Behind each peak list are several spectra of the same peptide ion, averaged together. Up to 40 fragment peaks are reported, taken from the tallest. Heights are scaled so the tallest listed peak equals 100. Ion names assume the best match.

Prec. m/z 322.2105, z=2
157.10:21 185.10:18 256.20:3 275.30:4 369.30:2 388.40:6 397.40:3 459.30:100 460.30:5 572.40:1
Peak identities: y3 +GAK = 275.30, y4 +L = 388.40, y5 +A = 459.30, y6 +I = 572.40, b2 +AI = 185.10, b3 +A = 256.20, b4 +L = 369.30, a2 = 157.10, y5 isotope = 460.30
Best candidate: AIALGAK (moderate); alternatively AIAIGAK (very low)
Mass alone cannot separate the I and L versions.

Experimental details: Sample species: Escherichia coli. Method used for fragmentation: CID. Fragments were measured at unit resolution, so match them within 0.5 m/z.